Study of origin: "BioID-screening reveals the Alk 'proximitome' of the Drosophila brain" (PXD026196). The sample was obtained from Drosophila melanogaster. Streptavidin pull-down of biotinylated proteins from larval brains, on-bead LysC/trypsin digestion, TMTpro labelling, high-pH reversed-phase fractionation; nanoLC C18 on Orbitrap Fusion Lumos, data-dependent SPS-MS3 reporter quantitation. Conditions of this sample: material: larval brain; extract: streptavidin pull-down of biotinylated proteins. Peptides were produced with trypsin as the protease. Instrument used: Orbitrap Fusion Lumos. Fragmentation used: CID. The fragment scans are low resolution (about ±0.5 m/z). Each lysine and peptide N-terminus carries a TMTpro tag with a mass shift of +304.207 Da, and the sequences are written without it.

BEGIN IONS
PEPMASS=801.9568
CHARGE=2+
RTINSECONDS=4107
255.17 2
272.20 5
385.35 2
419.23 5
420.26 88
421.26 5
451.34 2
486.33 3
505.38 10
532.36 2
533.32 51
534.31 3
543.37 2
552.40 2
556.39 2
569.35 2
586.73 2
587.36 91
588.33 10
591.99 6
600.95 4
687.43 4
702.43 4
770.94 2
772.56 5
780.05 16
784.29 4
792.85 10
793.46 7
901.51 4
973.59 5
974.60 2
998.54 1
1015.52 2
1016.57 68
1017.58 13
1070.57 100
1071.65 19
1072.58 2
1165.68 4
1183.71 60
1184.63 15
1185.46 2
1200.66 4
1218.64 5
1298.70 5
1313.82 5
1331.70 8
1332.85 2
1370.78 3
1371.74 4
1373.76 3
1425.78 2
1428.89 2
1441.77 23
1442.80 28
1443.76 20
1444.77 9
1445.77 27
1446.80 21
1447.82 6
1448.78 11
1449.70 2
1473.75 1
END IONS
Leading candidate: DIPGLTDTTIPR
Probability correct: 99%
Mods: only the fixed ones; Chemical formula: C64[13C]7H120N16[15N]2O23; Calculated mass: 1601.8949 Da; Precursor mass error: +2.6 ppm; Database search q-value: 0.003; Observed mass: 1601.899 Da
Fragment assignments: 272.20 y2, 385.35 y3, 486.33 y4, 587.36 y5, 702.43 y6, 973.59 y9, 1070.57 y10, 1183.71 y11, 420.26 b1, 533.32 b2, 687.43 b4, 901.51 b6, 1016.57 b7, 1218.64 b9, 1331.70 b10, 1428.89 b11, 255.17 y2-NH3, 569.35 y5-H2O, 1165.68 y11-H2O, 998.54 b7-H2O, 1200.66 b9-H2O, 1313.82 b10-H2O, 505.38 a2, 772.56 a5, 792.85 precursor-H2O²⁺, 421.26 b1 isotope, 534.31 b2 isotope, 588.33 y5 isotope, 974.60 y9 isotope, 1017.58 b7 isotope, 1071.65 y10 isotope, 1184.63 y11 isotope, 1332.85 b10 isotope